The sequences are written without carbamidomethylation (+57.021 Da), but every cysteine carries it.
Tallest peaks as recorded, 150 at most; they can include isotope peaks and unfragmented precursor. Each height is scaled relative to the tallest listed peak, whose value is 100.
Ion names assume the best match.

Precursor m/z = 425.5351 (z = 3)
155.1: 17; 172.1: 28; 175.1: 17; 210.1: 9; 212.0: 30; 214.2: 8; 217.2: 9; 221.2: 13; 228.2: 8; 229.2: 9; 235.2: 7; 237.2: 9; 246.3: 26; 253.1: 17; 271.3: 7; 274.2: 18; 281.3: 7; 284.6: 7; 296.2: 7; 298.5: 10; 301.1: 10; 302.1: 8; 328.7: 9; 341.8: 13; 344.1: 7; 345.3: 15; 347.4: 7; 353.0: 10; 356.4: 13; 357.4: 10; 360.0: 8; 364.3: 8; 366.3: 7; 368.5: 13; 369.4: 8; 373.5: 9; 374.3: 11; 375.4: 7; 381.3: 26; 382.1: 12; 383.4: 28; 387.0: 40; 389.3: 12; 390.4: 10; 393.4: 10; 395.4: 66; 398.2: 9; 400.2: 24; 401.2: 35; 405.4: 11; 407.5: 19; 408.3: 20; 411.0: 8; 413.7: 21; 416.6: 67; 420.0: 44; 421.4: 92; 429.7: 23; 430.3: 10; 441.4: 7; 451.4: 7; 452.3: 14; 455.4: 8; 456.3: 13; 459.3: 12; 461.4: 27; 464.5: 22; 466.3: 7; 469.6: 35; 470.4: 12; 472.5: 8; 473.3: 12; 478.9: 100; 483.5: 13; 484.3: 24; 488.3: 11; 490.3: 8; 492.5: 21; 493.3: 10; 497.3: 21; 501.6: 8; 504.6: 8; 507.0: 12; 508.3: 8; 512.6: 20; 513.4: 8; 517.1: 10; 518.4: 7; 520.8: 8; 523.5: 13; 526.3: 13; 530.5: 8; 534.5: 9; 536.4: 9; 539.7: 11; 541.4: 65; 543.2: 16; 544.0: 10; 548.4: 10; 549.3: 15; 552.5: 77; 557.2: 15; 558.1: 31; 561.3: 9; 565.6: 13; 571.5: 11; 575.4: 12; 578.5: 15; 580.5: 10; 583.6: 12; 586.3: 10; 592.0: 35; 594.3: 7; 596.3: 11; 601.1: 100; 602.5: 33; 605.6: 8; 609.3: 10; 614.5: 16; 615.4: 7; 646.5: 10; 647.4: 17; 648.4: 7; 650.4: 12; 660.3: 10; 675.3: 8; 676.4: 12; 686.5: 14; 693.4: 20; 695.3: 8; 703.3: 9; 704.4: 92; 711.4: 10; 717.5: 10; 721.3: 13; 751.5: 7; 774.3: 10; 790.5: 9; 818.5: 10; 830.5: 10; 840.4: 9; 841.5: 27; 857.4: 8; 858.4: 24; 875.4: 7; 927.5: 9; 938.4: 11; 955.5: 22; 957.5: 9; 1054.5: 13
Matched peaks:
155.1: b2-NH3
172.1: b2
228.2: y2-H2O
246.3: y2
271.3: y5^2+
353.0: y6^2+
366.3: y3-NH3
383.4: y3
421.4: y7^2+
466.3: y4-H2O
478.9: y8^2+
484.3: y4
541.4: y5
552.5: y9^2+
704.4: y6
841.5: y7
Sequences that fit:
1) GNFDHYGTHVK	99%
PTMs: none; Elemental formula: C57H79N17O17; Theoretical neutral mass: 1273.5840 Da; Matched intensity: 24%; Bonds covered: 8 of 10

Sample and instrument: The sample: run type: fraction series; organism: Candidatus Nanohaloarchaeum antarcticus with Halorubrum lacusprofundi (enrichment co-culture); material: cells (whole cell protein extract); extract: SDS-PAGE gel slice, in-gel trypsin digest; fraction: gel slice 95-175 kDa. Enzyme used for proteolysis: trypsin. Acquisition was done on Orbitrap Fusion Lumos. Fragments were measured at unit resolution, so match them within 0.5 m/z.